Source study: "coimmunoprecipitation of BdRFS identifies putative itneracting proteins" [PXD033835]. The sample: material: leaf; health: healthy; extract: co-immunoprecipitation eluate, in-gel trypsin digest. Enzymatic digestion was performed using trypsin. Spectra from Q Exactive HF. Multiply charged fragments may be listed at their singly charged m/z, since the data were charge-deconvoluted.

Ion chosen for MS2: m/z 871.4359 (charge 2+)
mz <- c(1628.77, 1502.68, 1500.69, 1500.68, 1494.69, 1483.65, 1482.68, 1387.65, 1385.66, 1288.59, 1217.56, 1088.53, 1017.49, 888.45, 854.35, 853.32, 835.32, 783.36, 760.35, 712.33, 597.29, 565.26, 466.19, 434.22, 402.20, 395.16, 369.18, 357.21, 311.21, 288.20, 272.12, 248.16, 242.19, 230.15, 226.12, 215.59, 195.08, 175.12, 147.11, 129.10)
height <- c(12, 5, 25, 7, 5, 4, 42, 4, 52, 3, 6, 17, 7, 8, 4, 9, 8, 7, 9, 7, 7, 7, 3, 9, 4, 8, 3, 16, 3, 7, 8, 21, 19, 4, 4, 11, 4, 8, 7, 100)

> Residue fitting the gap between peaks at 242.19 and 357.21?
The step is 115.02; serine (S) with formylation has residue mass 115.03 and matches it.

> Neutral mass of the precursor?
The calculation (m/z − 1.00728) × 2 returns 1740.857 Da.

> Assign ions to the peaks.
129.10 y1-H2O; 1385.66 y12; 1482.68 y13-H2O; 1500.69 y13; 248.16 y2; 242.19 b2; 1088.53 y9; 357.21 b3; 1628.77 y14; 760.35 y6; 434.22 y4; 888.45 y7; 272.12 internal AEA; 597.29 y5; 1017.49 y8; 147.11 y1; 1217.56 y10; 1483.65 y13-NH3; 230.15 y2-H2O; 369.18 internal PAEA

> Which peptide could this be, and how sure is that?
IKS[+27.9949]PAEAEKYYGETK
Confidence in the match: 90%

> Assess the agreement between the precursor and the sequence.
Referenced to the computed m/z of 871.4358, the error is +0.1 ppm.

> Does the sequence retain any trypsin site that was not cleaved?
Total missed: 2 (after K2 and K9).

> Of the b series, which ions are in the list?
b2 and b3.

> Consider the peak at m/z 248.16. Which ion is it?
Peak at m/z 248.16, assigned y2: the last 2 residues (TK), charge 1+.